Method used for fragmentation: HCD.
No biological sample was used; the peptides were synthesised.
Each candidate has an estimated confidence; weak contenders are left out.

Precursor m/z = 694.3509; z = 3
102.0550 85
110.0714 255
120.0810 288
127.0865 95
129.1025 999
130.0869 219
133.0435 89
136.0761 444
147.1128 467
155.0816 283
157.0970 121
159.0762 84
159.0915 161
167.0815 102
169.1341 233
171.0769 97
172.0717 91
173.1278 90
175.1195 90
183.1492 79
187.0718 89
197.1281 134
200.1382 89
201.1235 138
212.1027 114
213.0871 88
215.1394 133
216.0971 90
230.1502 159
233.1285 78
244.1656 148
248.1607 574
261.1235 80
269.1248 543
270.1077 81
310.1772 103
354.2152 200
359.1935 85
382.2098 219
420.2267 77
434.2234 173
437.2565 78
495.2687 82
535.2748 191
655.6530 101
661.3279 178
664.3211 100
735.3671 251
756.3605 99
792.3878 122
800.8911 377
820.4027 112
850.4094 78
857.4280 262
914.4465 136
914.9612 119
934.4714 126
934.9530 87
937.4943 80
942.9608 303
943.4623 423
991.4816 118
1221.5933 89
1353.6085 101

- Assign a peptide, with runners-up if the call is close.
  VPGNLMGSYRSVGVETGETK - 0.99

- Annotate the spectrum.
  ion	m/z
y1	147.1128
y2	248.1607
y4	434.2234
y5	535.2748
y6	664.3211
y8	820.4027
y14++	735.3671
y15++	800.8911
y16++	857.4280
y17++	914.4465
y18++	942.9608
y19++	991.4816
y19+++	661.3279
b2	197.1281
b8	756.3605
y1-H2O	129.1025
y1-NH3	130.0869
y2-H2O	230.1502
y3-H2O	359.1935
a2	169.1341
int(PG-CO)	127.0865
int(PG)	155.0816
int(VG)	157.0970
int(TG)	159.0762
int(GN)	172.0717
int(GE)	187.0718
int(PGN)	269.1248
int(PGNL)	382.2098
Imm-E	102.0550
Imm-Y	136.0761
y18++ iso1	943.4623